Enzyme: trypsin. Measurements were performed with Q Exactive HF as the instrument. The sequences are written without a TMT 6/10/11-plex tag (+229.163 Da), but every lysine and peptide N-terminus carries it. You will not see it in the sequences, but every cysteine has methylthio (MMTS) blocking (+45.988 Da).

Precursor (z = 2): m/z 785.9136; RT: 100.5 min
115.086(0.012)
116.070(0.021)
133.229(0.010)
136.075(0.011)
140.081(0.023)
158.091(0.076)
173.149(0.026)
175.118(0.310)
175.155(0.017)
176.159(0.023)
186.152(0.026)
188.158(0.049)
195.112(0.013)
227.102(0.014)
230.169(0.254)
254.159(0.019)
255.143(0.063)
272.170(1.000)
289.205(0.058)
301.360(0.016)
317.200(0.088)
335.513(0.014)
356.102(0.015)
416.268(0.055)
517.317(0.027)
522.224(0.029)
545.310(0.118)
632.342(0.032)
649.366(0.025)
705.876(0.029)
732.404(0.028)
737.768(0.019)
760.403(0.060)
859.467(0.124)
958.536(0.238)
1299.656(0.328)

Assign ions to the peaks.
| m/z | ion |
|---|---|
| 175.118 | y1 |
| 272.170 | y2 |
| 317.200 | b1 |
| 416.268 | b2 |
| 545.310 | b3 |
| 632.342 | b4 |
| 760.403 | b5 |
| 859.467 | b6 |
| 958.536 | b7 |
| 1299.656 | b10 |
| 158.091 | y1-17 |
| 254.159 | y2-18 |
| 255.143 | y2-17 |
| 289.205 | a1 |
| 517.317 | a3 |
| 732.404 | a5 |
| 227.102 | int(PE) |
| 230.169 | tag ion |

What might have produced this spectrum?
#1 SVESQVVPEDPR: 0.99

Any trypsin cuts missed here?
Count: 0.